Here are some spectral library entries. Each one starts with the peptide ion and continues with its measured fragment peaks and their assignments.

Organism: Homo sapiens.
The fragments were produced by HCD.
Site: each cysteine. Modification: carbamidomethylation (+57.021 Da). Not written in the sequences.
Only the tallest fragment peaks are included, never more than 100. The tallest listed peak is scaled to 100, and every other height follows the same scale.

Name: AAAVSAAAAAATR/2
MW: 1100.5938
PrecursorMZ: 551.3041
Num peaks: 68
110.0717 2
115.0870 6 a2
129.1025 5
130.0491 1
136.0758 2
143.0814 22 b2
143.1176 8 internal AV-CO
158.0923 2 y1-NH3
159.0759 1 internal SA
169.0970 9
171.1122 2 internal AV
175.1190 6 y1
186.0854 1
197.1283 1
212.1025 1 internal SAA-H2O
214.1185 43 b3
225.0420 1
226.1571 1
227.1144 1
230.1127 1 internal SAA
239.0945 6
240.1337 5 internal AVS-H2O
242.1491 1 internal AAV
244.1647 1
256.1301 2
257.1236 2
258.1440 2 internal AVS
259.1402 1 y2-NH3
268.1655 2
276.1646 2 y2
283.1405 9
285.1603 2
285.1911 16 a4
301.1508 8 internal SAAA
311.1710 1
313.1875 8 b4
327.1658 1
347.2026 5 y3
354.1767 11
372.1872 4
382.2073 4 b5-H2O
400.2190 4 b5
418.2393 8 y4
425.2120 3
443.2265 5
453.2422 1 b6-H2O
471.2559 2 b6
489.2766 14 y5
495.7195 1
498.2239 2
504.2211 2
513.7240 2
514.2603 2
524.9616 2
533.2514 2
542.2966 3 b7
560.3156 24 y6
583.2806 2
584.8559 1
600.3088 2
631.3531 31 y7
674.3583 2
702.3886 27 y8
745.3855 5
789.4195 100 y9
844.4435 2
888.4881 13 y10
959.5338 8 y11
Estimated confidence: high, 99%